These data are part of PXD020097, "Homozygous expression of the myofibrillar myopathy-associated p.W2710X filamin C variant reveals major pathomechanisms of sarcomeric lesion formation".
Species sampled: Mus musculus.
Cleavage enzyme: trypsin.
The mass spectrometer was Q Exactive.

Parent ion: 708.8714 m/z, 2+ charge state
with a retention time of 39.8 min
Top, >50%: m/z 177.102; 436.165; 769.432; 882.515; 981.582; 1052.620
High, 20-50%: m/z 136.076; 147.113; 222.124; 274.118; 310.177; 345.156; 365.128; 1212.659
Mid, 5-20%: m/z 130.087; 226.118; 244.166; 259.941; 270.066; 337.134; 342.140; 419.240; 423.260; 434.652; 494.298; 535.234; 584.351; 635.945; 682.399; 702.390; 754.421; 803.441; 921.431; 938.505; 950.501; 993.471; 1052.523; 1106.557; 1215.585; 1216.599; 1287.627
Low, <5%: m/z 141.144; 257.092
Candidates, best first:
- [+57.0215]-FC[+57.0215]AVISGRPQPK [85%]
Modified residues: carbamidomethylation on the N-terminus and carbamidomethylation on C2 | Formula: C62H101N19O17S | Source protein: Titin (Ttn, A2ASS6) | Protein positions: 3264-3275 | Taxon: Mus musculus
Annotation: 130.087 is y1-NH3+ | 147.113 is y1+ | 177.102 is a1+ | 226.118 is internal PQ | 244.166 is y2+ | 337.134 is a2+ | 365.128 is b2+ | 436.165 is b3+ | 535.234 is b4+ | 682.399 is y6+ | 769.432 is y7+ | 882.515 is y8+ | 981.582 is y9+ | 1052.620 is y10+ | 1212.659 is y11+